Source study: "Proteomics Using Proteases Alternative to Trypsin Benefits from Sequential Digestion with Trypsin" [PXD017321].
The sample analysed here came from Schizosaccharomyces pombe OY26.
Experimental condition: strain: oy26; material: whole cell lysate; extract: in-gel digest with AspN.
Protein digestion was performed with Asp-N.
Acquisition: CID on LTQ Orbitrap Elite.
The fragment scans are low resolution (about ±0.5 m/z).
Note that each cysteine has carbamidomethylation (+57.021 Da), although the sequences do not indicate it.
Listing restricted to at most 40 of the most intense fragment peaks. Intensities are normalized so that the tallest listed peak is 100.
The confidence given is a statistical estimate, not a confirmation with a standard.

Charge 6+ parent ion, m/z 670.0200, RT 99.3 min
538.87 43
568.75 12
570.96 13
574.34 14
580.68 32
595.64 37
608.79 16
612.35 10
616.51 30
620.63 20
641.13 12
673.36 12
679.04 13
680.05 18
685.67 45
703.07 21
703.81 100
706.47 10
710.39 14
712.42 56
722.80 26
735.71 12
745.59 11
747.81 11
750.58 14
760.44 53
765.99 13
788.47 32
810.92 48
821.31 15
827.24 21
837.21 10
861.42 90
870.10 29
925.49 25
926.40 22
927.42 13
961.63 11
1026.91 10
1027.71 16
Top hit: DFAKKLEAKSQLESYISNIETTISEPNVMM(+15.99)KLKRG
Confidence: 45%
Runners-up: DFAKKLEAKSQLESYISNIETTISEPNVM(+15.99)MKLKRG (45%)
The peaks do not settle the modification site.
Taxon: Schizosaccharomyces pombe
Assignments (top candidate):
538.87 43 ?
568.75 12 ?
570.96 13 ?
574.34 14 ?
580.68 32 ?
595.64 37 y10 2+
608.79 16 ?
612.35 10 ?
616.51 30 ?
620.63 20 ?
641.13 12 ?
673.36 12 ?
679.04 13 ?
680.05 18 ?
685.67 45 ?
703.07 21 ?
703.81 100 ?
706.47 10 ?
710.39 14 ?
712.42 56 ?
722.80 26 ?
735.71 12 ?
745.59 11 ?
747.81 11 ?
750.58 14 ?
760.44 53 ?
765.99 13 ?
788.47 32 b14 2+
810.92 48 ?
821.31 15 ?
827.24 21 ?
837.21 10 ?
861.42 90 y7-H2O or y15 2+
870.10 29 b15 2+
925.49 25 y16 2+
926.40 22 ?
927.42 13 ?
961.63 11 ?
1026.91 10 b18 2+
1027.71 16 ?